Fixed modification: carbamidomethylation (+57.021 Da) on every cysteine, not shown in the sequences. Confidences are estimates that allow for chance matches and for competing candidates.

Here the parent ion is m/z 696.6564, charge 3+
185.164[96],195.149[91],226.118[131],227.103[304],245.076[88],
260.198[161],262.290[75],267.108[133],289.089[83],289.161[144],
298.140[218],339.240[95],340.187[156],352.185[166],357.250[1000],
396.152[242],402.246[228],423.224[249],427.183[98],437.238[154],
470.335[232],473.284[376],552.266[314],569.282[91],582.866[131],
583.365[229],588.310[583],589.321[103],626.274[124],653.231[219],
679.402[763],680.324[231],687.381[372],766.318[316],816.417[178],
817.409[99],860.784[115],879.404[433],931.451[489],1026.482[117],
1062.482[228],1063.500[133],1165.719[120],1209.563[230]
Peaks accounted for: y3 +GGR at 289.161 | y4 +I at 402.246 | y5 +A at 473.284 | y6 +D at 588.310 | y7 +V at 687.381 | y8 +E at 816.417 | y9 +D at 931.451 | y10 +M at 1062.482 | y11 +F at 1209.563 | b2 +EH at 267.108 | b3 +E at 396.152 | b5 +PC at 653.231 | b6 +I at 766.318 | b7 +I at 879.404 | b8 +F at 1026.482 | internal EP at 227.103 | internal DE at 245.076
First choice: EHEPCIIFMDEVDAIGGR - 0.99
Modified residues: only the fixed ones
Chemical formula: C89H138N24O30S2
Theoretical neutral mass: 2086.9452 Da
Mass error: +1.0 ppm
Share of listed intensity explained: 46%
Protein: 26S proteasome subunit RPT4 (RPT4, P53549)
Residues: 272-289
Species: Saccharomyces cerevisiae
Observed mass: 2086.947 Da

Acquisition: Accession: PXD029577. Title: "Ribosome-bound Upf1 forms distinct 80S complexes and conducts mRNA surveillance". The sample was prepared from Saccharomyces cerevisiae. Sample conditions: method: Orbitrap Fusion Lumos, C-terminal FLAG tag dataset. Digestion of the proteins employed trypsin.